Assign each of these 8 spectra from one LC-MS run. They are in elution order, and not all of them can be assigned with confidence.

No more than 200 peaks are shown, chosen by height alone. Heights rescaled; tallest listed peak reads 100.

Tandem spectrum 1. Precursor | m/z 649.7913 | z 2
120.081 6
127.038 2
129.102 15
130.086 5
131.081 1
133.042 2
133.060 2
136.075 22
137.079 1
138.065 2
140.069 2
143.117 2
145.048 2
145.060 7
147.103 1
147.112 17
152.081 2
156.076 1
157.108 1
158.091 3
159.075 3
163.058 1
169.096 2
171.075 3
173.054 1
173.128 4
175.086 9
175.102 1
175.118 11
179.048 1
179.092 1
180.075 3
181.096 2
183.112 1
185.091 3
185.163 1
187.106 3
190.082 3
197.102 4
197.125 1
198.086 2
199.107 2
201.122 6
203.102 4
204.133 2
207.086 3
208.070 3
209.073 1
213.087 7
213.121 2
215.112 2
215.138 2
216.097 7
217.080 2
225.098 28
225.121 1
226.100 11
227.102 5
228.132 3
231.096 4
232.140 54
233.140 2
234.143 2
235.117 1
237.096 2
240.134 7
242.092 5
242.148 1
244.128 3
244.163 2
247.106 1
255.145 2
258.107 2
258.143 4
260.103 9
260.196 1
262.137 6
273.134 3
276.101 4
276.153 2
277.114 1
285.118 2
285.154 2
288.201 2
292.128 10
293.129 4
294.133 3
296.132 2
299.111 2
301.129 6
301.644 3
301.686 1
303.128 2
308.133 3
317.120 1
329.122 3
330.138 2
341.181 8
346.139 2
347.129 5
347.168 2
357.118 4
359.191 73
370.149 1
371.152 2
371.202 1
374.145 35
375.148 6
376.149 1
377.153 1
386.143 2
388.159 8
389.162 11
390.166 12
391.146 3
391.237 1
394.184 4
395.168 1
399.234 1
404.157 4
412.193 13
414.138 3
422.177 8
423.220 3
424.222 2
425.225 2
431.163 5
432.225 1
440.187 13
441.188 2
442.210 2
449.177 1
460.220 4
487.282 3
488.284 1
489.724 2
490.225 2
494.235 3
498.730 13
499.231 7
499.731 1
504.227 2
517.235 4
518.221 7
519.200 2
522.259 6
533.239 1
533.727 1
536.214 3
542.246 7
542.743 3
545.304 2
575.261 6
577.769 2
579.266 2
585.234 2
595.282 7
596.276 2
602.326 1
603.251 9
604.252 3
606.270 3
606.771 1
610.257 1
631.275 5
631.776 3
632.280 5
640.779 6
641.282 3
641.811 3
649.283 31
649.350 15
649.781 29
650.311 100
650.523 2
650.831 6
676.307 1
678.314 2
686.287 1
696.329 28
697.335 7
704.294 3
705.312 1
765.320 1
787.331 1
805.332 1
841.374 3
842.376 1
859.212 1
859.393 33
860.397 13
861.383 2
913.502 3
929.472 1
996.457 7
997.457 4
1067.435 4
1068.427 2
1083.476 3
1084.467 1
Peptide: SGASHYTTFDGR (very high)
Bonds covered: 11 of 11
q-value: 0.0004
Protein's organism: Mus musculus
Stretches of unproven order: none
Peak assignments: [(120.081, "Imm-F"), (136.075, "Imm-Y"), (137.079, "Imm-Y isotope"), (145.060, "b2"), (157.108, "y1-H2O"), (158.091, "y1-NH3"), (175.118, "y1"), (198.086, "b3-H2O"), (215.112, "y2-NH3"), (216.097, "b3"), (232.140, "y2"), (233.140, "y2 isotope"), (285.118, "b4-H2O"), (296.132, "int(ASH)"), (303.128, "b4"), (330.138, "y3-NH3"), (347.168, "y3"), (370.149, "int(SHY-H2O)"), (388.159, "int(SHY)"), (412.193, "a5"), (422.177, "b5-H2O"), (440.187, "b5"), (441.188, "b5 isotope"), (489.724, "y8-H2O^2"), (490.225, "y8-H2O^2 isotope"), (494.235, "y4"), (498.730, "y8^2"), (499.231, "y8^2 isotope"), (499.731, "y8^2 2nd isotope"), (533.239, "y9-H2O^2"), (533.727, "y9-NH3^2"), (542.246, "y9^2"), (542.743, "y9^2 isotope"), (577.769, "y10^2"), (585.234, "b6-H2O"), (595.282, "y5"), (603.251, "b6"), (604.252, "b6 isotope"), (606.270, "y11^2"), (606.771, "y11^2 isotope"), (640.779, "parent-H2O^2"), (641.282, "parent-H2O^2 isotope"), (676.307, "a7"), (678.314, "y6-H2O"), (686.287, "b7-H2O"), (696.329, "y6"), (697.335, "y6 isotope"), (704.294, "b7"), (787.331, "b8-H2O"), (841.374, "y7-H2O"), (842.376, "y7-H2O isotope"), (859.393, "y7"), (860.397, "y7 isotope"), (996.457, "y8"), (997.457, "y8 isotope"), (1067.435, "b10"), (1083.476, "y9")]

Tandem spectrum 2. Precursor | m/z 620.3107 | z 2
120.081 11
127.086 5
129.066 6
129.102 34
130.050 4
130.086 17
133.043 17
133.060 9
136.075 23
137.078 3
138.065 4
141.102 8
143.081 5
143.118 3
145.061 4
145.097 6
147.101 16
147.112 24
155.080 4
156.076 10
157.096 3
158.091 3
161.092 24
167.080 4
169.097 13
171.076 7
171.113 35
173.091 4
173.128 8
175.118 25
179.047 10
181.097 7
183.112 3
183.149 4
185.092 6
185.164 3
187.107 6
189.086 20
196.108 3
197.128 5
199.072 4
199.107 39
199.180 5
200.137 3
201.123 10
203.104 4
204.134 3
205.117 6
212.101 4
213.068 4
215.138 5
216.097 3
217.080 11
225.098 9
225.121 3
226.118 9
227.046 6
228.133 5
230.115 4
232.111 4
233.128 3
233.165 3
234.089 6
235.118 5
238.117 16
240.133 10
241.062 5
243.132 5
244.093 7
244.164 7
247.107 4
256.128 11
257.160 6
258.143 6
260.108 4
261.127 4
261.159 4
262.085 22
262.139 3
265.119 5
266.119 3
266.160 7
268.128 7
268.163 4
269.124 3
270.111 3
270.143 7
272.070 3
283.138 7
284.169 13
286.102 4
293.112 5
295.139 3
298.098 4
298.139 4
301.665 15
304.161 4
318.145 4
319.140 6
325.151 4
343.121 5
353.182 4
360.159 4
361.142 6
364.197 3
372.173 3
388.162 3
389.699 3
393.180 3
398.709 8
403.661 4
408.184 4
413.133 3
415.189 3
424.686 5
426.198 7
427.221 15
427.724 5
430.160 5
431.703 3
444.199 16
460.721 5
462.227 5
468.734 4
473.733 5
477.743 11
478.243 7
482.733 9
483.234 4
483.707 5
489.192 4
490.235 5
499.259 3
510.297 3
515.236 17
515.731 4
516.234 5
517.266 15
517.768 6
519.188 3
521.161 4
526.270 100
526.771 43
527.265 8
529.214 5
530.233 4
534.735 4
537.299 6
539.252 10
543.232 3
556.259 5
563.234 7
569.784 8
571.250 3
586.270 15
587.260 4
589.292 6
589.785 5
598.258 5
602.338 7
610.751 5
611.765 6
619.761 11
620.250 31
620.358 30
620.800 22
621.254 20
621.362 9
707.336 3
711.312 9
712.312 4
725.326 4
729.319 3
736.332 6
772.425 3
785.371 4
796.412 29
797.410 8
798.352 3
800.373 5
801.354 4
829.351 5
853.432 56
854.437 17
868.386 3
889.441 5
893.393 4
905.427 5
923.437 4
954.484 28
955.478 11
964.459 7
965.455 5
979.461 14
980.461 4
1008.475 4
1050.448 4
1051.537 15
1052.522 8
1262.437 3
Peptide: TSPTGPLAAC[+57.0215]HK (very high)
Bonds covered: 10 of 11
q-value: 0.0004
Stretches of unproven order: P6-L7
Peak assignments: [(129.102, "y1-H2O"), (130.086, "y1-NH3"), (133.043, "Imm-C(cam)"), (147.112, "y1"), (161.092, "a2"), (171.076, "b2-H2O"), (189.086, "b2"), (238.117, "int(PTG-H2O)"), (256.128, "int(PTG)"), (258.143, "a3"), (266.160, "y2-H2O"), (268.128, "b3-H2O"), (268.163, "int(GPL)"), (284.169, "y2"), (353.182, "int(PTGP)"), (398.709, "y7^2"), (426.198, "b5-H2O"), (427.221, "y8^2"), (427.724, "y8^2 isotope"), (444.199, "y3"), (468.734, "y9-H2O^2"), (477.743, "y9^2"), (478.243, "y9^2 isotope"), (515.236, "y4"), (517.266, "y10-H2O^2"), (517.768, "y10-H2O^2 isotope"), (526.270, "y10^2"), (526.771, "y10^2 isotope"), (537.299, "int(PTGPLA)"), (569.784, "y11^2"), (586.270, "y5"), (796.412, "b9"), (797.410, "b9 isotope"), (853.432, "y8"), (854.437, "y8 isotope"), (954.484, "y9"), (1051.537, "y10")]

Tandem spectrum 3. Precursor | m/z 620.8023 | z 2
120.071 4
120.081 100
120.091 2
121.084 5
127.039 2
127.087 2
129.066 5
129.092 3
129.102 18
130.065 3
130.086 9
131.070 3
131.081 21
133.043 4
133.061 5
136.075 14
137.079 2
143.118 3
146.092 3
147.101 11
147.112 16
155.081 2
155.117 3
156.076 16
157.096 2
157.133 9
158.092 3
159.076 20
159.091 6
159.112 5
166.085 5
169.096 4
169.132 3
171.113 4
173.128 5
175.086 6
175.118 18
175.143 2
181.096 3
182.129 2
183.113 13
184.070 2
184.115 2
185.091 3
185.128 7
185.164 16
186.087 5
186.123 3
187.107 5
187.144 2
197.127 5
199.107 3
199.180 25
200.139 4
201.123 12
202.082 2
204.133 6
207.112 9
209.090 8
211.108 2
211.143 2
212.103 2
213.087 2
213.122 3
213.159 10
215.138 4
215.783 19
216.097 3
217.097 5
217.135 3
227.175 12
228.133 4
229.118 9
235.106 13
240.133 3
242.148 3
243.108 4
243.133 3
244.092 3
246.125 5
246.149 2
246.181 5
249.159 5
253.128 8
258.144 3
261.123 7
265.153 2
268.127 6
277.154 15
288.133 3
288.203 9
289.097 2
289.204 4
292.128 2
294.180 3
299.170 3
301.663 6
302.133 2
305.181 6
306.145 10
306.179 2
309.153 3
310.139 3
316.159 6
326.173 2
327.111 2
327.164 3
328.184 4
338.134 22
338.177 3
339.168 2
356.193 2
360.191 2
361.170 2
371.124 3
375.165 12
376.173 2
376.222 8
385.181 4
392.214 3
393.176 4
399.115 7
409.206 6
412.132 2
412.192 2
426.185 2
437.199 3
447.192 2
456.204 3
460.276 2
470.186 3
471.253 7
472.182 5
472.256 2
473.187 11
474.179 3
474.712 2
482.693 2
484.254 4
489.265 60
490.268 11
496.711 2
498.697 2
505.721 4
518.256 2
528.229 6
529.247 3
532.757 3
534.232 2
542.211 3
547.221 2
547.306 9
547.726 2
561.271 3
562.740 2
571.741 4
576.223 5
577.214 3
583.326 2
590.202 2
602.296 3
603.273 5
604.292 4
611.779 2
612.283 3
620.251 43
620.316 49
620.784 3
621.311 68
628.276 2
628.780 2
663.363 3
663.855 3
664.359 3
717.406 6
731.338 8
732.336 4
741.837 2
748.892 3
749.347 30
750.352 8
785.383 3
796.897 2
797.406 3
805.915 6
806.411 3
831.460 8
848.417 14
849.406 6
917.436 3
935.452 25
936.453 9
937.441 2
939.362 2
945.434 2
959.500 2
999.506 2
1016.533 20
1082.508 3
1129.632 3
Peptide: SAFSVEMPSTGK (high)
Bonds covered: 9 of 11
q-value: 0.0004
Protein's organism: Mus musculus
Stretches of unproven order: S1-A2, E6-M7
Peak assignments: [(120.081, "Imm-F"), (121.084, "Imm-F isotope"), (129.102, "y1-H2O"), (130.086, "y1-NH3"), (131.081, "a2"), (147.112, "y1"), (159.076, "b2"), (186.123, "y2-H2O"), (187.107, "y2-NH3"), (204.133, "y2"), (288.133, "b3-H2O"), (305.181, "y3"), (306.145, "b3"), (375.165, "b4-H2O"), (392.214, "y4"), (393.176, "b4"), (447.192, "int(SVEM)"), (471.253, "y5-H2O"), (472.256, "y5-H2O isotope"), (489.265, "y5"), (490.268, "y5 isotope"), (532.757, "y10-H2O^2"), (602.296, "y6-H2O"), (603.273, "b6-H2O"), (612.283, "parent-NH3^2"), (731.338, "y7-H2O"), (732.336, "y7-H2O isotope"), (749.347, "y7"), (750.352, "y7 isotope"), (848.417, "y8"), (917.436, "y9-H2O"), (935.452, "y9"), (936.453, "y9 isotope"), (1082.508, "y10")]

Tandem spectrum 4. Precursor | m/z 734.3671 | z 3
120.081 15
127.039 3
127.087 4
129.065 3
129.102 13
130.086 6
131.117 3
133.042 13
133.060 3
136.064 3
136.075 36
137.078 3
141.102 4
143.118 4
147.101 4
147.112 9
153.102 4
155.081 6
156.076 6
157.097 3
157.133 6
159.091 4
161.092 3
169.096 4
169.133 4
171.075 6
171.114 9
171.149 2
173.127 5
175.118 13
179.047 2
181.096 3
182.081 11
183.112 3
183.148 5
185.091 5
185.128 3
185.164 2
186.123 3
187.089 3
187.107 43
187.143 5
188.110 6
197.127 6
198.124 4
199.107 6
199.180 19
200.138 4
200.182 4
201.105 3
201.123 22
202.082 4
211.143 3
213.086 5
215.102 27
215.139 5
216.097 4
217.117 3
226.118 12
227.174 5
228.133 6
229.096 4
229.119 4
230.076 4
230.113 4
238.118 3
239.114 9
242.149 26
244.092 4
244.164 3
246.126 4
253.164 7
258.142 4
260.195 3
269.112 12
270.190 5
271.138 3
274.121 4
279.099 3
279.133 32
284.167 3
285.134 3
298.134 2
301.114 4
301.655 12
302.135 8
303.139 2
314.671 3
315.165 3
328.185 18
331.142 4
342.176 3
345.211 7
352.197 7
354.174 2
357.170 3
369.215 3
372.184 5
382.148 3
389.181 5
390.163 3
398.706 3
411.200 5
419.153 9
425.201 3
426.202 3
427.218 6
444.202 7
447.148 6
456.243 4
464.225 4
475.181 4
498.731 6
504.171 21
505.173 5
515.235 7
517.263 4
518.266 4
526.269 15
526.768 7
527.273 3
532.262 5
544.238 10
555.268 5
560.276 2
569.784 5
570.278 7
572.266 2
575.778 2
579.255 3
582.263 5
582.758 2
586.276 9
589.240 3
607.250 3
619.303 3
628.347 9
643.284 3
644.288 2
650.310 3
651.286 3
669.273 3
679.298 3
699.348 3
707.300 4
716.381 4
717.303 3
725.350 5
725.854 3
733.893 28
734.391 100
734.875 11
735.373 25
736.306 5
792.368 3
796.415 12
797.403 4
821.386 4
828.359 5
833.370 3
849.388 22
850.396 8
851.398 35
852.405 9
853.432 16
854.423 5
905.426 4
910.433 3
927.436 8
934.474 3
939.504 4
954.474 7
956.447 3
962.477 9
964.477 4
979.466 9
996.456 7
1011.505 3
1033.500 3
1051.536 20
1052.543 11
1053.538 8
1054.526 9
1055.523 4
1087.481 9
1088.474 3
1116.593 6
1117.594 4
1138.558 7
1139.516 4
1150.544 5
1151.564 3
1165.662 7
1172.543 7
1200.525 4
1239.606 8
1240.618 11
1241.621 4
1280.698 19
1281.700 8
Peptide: GK[+57.0215]EFC[+57.0215]GLITSPTGPLAAC[+57.0215]HK (low); or GKE[+57.0215]FC[+57.0215]GLITSPTGPLAAC[+57.0215]HK (very low)
Positional isomers that this scan does not fully resolve.
Peak assignments, taking the likeliest candidate: [(120.081, "Imm-F"), (129.102, "y1-H2O"), (130.086, "y1-NH3"), (133.042, "Imm-C(cam)"), (147.112, "y1"), (226.118, "b2-NH3"), (284.167, "y2"), (331.142, "b5-H2O^2"), (354.174, "b3-H2O"), (369.215, "int(TGPL)"), (372.184, "b3"), (398.706, "y7^2"), (425.201, "b7^2"), (427.218, "y8^2"), (444.202, "y3"), (515.235, "y4"), (517.263, "y10-H2O^2"), (526.269, "y10^2"), (526.768, "y10^2 isotope"), (527.273, "y10^2 2nd isotope"), (532.262, "b9^2"), (569.784, "y11^2"), (575.778, "b10^2"), (586.276, "y5"), (650.310, "int(PLAAC[+57.0215]H)"), (699.348, "y6"), (736.306, "b6"), (796.415, "y7"), (849.388, "b7"), (850.396, "b7 isotope"), (853.432, "y8"), (934.474, "a8"), (954.474, "y9"), (962.477, "b8"), (1033.500, "y10-H2O"), (1051.536, "y10"), (1052.543, "y10 isotope"), (1053.538, "y10 2nd isotope"), (1138.558, "y11"), (1150.544, "b10"), (1239.606, "y12"), (1240.618, "y12 isotope"), (1241.621, "y12 2nd isotope")]

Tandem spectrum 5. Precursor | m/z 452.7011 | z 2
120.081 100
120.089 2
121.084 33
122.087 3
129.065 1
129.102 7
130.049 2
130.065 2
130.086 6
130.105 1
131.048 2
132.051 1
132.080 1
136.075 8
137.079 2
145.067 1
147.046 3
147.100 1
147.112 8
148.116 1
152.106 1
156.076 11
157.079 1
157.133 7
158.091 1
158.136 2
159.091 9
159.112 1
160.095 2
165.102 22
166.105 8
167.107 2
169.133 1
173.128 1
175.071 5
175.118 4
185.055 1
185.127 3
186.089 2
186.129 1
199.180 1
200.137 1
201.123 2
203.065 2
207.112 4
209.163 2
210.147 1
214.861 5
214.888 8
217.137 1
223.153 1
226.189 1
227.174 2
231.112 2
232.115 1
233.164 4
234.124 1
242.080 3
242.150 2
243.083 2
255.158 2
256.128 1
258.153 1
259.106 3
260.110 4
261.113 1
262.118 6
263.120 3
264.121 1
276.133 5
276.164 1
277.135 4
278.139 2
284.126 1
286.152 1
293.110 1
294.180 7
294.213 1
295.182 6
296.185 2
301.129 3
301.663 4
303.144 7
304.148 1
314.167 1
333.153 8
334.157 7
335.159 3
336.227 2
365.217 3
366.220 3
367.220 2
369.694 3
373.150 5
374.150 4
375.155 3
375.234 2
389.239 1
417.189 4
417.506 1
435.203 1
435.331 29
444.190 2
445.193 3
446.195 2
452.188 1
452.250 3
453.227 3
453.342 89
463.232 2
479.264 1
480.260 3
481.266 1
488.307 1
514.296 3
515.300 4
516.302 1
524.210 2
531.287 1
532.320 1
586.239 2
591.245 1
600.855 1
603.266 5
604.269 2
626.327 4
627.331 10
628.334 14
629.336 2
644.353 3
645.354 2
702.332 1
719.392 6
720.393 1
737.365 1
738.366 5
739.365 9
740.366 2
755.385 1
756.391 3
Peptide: DSVWNFH (moderate)
Peak assignments: [(120.081, "Imm-F"), (156.076, "y1"), (157.079, "y1 isotope"), (159.091, "Imm-W"), (160.095, "Imm-W isotope"), (175.071, "a2"), (185.055, "b2-H2O"), (203.065, "b2"), (284.126, "b3-H2O"), (303.144, "y2"), (304.148, "y2 isotope"), (417.189, "y3"), (444.190, "parent-NH3^2"), (586.239, "y4-NH3"), (603.266, "y4"), (604.269, "y4 isotope"), (702.332, "y5")]

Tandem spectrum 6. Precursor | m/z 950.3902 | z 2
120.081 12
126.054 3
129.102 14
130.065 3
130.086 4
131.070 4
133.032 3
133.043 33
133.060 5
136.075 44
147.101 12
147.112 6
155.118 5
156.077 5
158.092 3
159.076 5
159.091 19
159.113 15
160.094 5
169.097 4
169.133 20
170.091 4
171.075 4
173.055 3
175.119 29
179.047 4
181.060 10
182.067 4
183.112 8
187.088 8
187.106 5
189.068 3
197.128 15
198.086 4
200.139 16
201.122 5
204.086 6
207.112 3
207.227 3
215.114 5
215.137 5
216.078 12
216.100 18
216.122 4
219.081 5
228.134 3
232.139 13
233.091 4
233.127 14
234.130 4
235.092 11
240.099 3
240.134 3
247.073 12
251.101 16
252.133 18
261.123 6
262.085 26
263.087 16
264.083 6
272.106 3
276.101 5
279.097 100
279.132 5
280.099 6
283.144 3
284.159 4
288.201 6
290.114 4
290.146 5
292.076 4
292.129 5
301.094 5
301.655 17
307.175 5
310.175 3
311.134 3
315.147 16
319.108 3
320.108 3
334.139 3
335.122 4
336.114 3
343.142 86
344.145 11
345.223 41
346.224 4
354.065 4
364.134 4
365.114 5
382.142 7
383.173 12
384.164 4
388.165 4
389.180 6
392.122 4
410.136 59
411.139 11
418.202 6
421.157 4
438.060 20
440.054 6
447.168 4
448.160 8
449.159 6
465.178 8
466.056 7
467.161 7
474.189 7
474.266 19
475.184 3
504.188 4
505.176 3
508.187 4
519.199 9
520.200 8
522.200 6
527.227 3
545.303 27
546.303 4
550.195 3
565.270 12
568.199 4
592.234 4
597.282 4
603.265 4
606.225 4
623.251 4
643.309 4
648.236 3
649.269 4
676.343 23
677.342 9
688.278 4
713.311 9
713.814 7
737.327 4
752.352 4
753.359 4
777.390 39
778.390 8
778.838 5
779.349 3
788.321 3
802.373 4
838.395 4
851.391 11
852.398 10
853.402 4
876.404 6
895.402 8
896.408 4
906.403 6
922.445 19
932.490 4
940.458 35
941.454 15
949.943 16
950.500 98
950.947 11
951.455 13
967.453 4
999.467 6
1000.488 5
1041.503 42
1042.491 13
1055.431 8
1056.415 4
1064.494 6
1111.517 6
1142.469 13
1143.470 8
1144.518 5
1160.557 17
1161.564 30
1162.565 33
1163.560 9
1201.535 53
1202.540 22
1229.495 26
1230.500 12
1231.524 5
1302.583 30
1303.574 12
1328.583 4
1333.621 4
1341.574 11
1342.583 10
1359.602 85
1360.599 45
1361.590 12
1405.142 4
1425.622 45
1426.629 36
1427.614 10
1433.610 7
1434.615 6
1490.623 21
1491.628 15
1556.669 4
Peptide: YDMMGTC[+57.0215]TYTMAE[+57.0215]LR (low)
Peak assignments: [(133.043, "Imm-C(cam)"), (136.075, "Imm-Y"), (158.092, "y1-NH3"), (159.076, "int(GT)"), (175.119, "y1"), (189.068, "int(MG)"), (219.081, "int(DM-CO)"), (235.092, "int(MM-CO)"), (247.073, "int(DM)"), (251.101, "a2"), (262.085, "int(TC[+57.0215])"), (263.087, "int(MM)"), (272.106, "int(MGT-H2O)"), (279.097, "b2"), (280.099, "b2 isotope"), (288.201, "y2"), (290.114, "int(MGT)"), (301.094, "int(GTC[+57.0215]-H2O)"), (319.108, "int(GTC[+57.0215])"), (320.108, "int(MMG)"), (382.142, "a3"), (392.122, "b3-H2O"), (410.136, "b3"), (411.139, "b3 isotope"), (421.157, "int(MMGT)"), (474.266, "y3"), (545.303, "y4"), (546.303, "y4 isotope"), (676.343, "y5"), (677.342, "y5 isotope"), (777.390, "y6"), (778.390, "y6 isotope"), (922.445, "y7-H2O"), (940.458, "y7"), (941.454, "y7 isotope"), (1041.503, "y8"), (1201.535, "y9"), (1202.540, "y9 isotope"), (1302.583, "y10"), (1359.602, "y11"), (1360.599, "y11 isotope")]

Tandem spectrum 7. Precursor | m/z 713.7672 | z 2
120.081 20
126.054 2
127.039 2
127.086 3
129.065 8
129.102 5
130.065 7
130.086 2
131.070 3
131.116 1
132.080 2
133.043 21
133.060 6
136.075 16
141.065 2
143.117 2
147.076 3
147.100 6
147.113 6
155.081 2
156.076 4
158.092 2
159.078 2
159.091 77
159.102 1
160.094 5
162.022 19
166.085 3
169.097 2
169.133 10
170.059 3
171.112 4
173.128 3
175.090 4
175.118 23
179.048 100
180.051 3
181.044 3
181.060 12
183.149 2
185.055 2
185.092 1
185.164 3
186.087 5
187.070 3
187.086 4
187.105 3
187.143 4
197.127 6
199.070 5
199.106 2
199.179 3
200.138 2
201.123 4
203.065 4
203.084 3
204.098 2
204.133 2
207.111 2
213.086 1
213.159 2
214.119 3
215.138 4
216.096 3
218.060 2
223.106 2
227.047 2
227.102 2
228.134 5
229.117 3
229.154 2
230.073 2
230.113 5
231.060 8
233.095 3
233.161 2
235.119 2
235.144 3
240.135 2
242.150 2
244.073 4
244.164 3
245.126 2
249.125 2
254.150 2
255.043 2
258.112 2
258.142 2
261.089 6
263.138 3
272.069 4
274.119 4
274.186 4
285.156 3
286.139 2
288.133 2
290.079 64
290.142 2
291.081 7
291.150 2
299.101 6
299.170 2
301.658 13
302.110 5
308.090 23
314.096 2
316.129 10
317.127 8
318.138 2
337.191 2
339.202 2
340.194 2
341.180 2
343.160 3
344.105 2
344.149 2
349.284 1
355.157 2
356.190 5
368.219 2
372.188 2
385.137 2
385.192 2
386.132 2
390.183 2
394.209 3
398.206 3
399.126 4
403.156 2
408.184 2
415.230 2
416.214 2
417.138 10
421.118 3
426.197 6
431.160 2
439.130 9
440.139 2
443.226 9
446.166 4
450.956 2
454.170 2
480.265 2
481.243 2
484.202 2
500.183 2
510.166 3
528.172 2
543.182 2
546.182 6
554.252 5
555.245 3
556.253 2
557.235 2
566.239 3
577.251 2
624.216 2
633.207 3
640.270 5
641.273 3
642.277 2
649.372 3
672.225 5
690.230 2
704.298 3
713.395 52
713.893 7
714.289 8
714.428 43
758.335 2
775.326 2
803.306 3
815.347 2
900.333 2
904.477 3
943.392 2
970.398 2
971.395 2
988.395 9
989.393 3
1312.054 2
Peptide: DDWESGLNAMEC[+57.0215] (very high)
Bonds covered: 10 of 11
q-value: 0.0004
Protein's organism: Mus musculus
Stretches of unproven order: none
Peak assignments: [(133.043, "Imm-C(cam)"), (143.117, "int(GL-CO)"), (158.092, "int(NA-CO)"), (159.091, "Imm-W"), (160.094, "Imm-W isotope"), (171.112, "int(GL)"), (175.090, "int(AM-CO)"), (179.048, "y1"), (180.051, "y1 isotope"), (186.087, "int(NA)"), (200.138, "int(LN-CO)"), (203.065, "a2"), (203.084, "int(AM)"), (228.134, "int(LN)"), (231.060, "b2"), (233.095, "int(ME-CO)"), (240.135, "int(SGL-H2O)"), (258.142, "int(SGL)"), (261.089, "int(ME)"), (274.119, "int(DW-CO)"), (285.156, "int(GLN)"), (288.133, "int(WE-CO)"), (290.079, "y2-H2O"), (291.081, "y2-H2O isotope"), (299.170, "int(LNA)"), (302.110, "int(DW)"), (308.090, "y2"), (316.129, "int(WE)"), (317.127, "int(NAM)"), (356.190, "int(GLNA)"), (372.188, "int(SGLN)"), (399.126, "b3-H2O"), (403.156, "int(WES)"), (417.138, "b3"), (421.118, "y3-H2O"), (439.130, "y3"), (446.166, "int(NAME)"), (510.166, "y4"), (528.172, "b4-H2O"), (546.182, "b4"), (624.216, "y5"), (633.207, "b5"), (672.225, "b6-H2O"), (690.230, "b6"), (900.333, "b8-NH3"), (988.395, "b9"), (989.393, "b9 isotope")]

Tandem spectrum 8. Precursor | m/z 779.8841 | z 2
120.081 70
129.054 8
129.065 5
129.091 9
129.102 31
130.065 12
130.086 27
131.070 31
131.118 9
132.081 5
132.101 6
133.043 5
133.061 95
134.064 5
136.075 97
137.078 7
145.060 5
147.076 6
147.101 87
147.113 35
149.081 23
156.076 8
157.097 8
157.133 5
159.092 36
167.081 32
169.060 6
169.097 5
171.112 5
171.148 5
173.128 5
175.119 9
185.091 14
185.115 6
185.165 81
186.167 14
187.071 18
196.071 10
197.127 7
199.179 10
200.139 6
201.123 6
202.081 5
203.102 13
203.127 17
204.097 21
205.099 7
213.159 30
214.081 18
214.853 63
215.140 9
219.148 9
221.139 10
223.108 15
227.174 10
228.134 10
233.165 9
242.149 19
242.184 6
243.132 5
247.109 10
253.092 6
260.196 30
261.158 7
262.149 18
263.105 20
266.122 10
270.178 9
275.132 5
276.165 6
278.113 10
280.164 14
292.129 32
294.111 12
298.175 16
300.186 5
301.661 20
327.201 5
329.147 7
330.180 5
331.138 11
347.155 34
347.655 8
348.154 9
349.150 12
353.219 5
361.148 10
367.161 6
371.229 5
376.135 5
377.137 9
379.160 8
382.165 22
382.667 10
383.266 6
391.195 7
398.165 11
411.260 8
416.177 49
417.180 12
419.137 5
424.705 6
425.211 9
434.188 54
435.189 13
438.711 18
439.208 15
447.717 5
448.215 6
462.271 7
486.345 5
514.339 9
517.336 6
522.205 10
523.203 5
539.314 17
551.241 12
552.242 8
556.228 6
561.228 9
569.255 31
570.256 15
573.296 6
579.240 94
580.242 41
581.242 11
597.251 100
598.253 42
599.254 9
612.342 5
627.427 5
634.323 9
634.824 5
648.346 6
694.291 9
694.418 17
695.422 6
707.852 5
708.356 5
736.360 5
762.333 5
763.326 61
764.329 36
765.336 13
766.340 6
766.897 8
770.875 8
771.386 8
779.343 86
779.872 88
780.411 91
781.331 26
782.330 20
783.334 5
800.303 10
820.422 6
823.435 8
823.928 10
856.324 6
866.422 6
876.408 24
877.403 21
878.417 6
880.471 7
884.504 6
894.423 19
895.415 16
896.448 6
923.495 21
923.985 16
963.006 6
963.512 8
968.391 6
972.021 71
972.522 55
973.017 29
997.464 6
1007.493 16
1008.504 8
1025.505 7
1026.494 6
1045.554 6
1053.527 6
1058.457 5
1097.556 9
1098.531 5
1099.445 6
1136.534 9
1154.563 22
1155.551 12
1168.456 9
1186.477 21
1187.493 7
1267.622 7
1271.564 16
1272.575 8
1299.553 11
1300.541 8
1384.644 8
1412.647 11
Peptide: SGFIEEDELGSILK with a sodium ion in place of a proton (+21.982 Da); the site is not settled (low)
Peak assignments: [(120.081, "Imm-F"), (129.102, "y1-H2O"), (130.086, "y1-NH3"), (145.060, "b2"), (147.113, "y1"), (242.184, "y2-H2O"), (260.196, "y2"), (292.129, "b3"), (371.229, "y7-H2O^2"), (517.336, "y5"), (556.228, "b5"), (569.255, "y10-NH3^2"), (634.323, "y11^2"), (634.824, "y11^2 isotope"), (707.852, "y12^2"), (708.356, "y12^2 isotope"), (736.360, "y13^2"), (770.875, "parent-H2O^2"), (800.303, "b7"), (1099.445, "b10"), (1136.534, "y10-H2O"), (1154.563, "y10"), (1168.456, "b11-H2O"), (1186.477, "b11"), (1267.622, "y11"), (1299.553, "b12"), (1412.647, "b13")]

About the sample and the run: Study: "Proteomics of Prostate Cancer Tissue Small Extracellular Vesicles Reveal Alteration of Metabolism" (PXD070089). The sample derives from Mus musculus. The study compares the proteome of small extracellular vesicles isolated from orthotopic prostate tumours in nude mice with those from normal prostate tissue, to find metabolic changes linked to prostate cancer. Tumours came from implanted luciferase-labelled prostate cancer cells, and tissues were harvested after four weeks. sEVs isolated by ultracentrifugation with an iodixanol cushion; urea lysis, reduction and alkylation, acetone precipitation, trypsin digestion, C18 desalting; label-free LC-MS/MS on a Q Exactive HF. Sample conditions: material: prostate tissue small extracellular vesicles; extract: ultracentrifugation with iodixanol density cushion. The digestion used trypsin. Tandem mass spectra were obtained on Q Exactive HF by means of HCD fragmentation.